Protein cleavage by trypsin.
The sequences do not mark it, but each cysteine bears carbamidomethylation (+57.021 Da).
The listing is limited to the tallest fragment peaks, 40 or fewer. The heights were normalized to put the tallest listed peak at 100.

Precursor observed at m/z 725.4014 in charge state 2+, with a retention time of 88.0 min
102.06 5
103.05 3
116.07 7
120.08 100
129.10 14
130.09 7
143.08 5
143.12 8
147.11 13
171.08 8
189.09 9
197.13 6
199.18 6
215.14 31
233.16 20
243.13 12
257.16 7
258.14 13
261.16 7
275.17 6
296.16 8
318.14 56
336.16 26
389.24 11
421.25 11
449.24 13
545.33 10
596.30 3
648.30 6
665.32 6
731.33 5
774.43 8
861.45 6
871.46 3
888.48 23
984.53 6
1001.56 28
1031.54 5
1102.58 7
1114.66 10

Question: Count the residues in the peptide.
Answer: Number of residues: 13.

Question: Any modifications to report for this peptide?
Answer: No modification to report.

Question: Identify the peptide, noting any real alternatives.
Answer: STFIINTQGVLEK, 99%

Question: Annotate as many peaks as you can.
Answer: 147.11 is y1; 389.24 is y3; 545.33 is y5; 774.43 is y7; 888.48 is y8; 1001.56 is y9; 1114.66 is y10; 189.09 is b2; 336.16 is b3; 449.24 is b4; 129.10 is y1-H2O; 130.09 is y1-NH3; 258.14 is y2-H2O; 871.46 is y8-NH3; 984.53 is y9-NH3; 171.08 is b2-H2O; 318.14 is b3-H2O; 421.25 is a4; 215.14 is internal-LE-CO; 233.16 is internal-FI-CO; 243.13 is internal-LE; 261.16 is internal-FI; 102.06 is imm. E; 120.08 is imm. F

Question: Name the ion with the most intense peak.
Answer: m/z 120.08 is imm. F: the immonium ion of phenylalanine.

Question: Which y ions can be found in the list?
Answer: y1, y3, y5, y7, y8, y9 and y10.

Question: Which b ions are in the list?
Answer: b2, b3 and b4.

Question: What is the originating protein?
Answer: Putative peroxiredoxin bcp (bcp, P55979, Helicobacter pylori), residues 122 to 134.